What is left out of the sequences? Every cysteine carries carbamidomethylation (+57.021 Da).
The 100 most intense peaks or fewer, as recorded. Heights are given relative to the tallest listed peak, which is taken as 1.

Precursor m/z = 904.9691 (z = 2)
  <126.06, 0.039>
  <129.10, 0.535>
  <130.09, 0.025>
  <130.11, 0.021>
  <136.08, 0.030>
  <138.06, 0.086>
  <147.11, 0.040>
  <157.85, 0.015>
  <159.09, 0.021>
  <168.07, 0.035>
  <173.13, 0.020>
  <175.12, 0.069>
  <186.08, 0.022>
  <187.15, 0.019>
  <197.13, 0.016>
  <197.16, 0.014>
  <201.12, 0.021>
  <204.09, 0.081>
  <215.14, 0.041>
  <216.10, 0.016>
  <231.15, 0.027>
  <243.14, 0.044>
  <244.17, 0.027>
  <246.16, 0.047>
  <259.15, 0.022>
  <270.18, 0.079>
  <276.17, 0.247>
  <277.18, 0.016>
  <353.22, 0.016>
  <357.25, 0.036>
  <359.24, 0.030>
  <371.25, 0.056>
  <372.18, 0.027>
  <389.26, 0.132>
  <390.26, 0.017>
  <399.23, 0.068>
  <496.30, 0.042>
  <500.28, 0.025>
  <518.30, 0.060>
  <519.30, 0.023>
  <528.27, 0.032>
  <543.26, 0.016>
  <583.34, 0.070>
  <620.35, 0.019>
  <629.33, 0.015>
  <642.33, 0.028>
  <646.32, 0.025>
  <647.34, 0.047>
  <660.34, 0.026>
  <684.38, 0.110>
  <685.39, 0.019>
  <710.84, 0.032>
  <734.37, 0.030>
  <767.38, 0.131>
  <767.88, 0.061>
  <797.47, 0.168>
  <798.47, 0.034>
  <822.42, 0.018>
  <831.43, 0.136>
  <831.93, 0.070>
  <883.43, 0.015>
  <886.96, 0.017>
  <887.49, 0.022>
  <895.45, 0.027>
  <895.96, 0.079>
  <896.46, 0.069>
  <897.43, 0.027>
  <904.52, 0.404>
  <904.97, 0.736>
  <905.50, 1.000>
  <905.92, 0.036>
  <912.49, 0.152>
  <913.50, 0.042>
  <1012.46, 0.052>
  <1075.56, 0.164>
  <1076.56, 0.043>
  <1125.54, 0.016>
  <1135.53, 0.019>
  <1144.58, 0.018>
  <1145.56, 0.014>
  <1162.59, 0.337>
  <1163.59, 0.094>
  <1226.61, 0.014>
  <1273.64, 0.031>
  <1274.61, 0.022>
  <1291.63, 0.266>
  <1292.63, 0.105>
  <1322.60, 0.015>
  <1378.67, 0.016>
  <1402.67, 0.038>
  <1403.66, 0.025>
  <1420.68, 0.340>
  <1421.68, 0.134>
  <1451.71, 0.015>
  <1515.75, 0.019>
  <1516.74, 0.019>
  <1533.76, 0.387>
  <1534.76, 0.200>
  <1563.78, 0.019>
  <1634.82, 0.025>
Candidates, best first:
  FKLEESYDLTSHLAR (firm, 99%)
Mods: none | Molecular formula: C81H125N21O26 | Theoretical neutral mass: 1807.9105 Da | Precursor mass error: +7.3 ppm | Intensity explained: 64% | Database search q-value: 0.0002
Annotated peaks:
prec^2: 904.97
y13: 1533.76
y12: 1420.68
y10: 1162.59
y11: 1291.63
b2: 276.17
y13 iso1: 1534.76
y7: 797.47
y9: 1075.56
y8: 912.49
y14^2: 831.43
y12 iso1: 1421.68
b3: 389.26
y13^2: 767.38
y6: 684.38
y11 iso1: 1292.63
y10 iso1: 1163.59
prec-H2O^2: 895.96
y5: 583.34
y14^2 iso1: 831.93
prec-H2O^2 iso1: 896.46
y1: 175.12
y13^2 iso1: 767.88
b4: 518.30
b3-H2O: 371.25
b8: 1012.46
y2: 246.16
b5: 647.34
int. LE: 243.14
y9 iso1: 1076.56
y8 iso1: 913.50
y4: 496.30
int. LT: 215.14
y12-H2O: 1402.67
y7 iso1: 798.47
y12^2: 710.84
y11-H2O: 1273.64
imm. Y: 136.08
y3: 359.24
b6: 734.37
int. LEE: 372.18
b7: 897.43
b14: 1634.82
y11^2: 646.32
y12-NH3: 1403.66
b4 iso1: 519.30
y11-NH3: 1274.61
b2-NH3: 259.15
y13-H2O: 1515.75
y13-H2O iso1: 1516.74
int. LT-CO: 187.15
y6 iso1: 685.39
b13: 1563.78
y10-H2O: 1144.58
y14-H2O^2: 822.42
b3 iso1: 390.26
b2 iso1: 277.18
int. LT-H2O: 197.13
b5-H2O: 629.33
y10-NH3: 1145.56
b10: 1226.61

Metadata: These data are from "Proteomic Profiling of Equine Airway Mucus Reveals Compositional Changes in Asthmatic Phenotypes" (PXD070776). The biological material was derived from Equus caballus. Conditions of this sample: material: airway mucus from bronchoalveolar lavage fluid; extract: Alcian Blue precipitated mucus pellet, FASP tryptic digest. Proteolysis: trypsin. Setup: Q Exactive HF, HCD.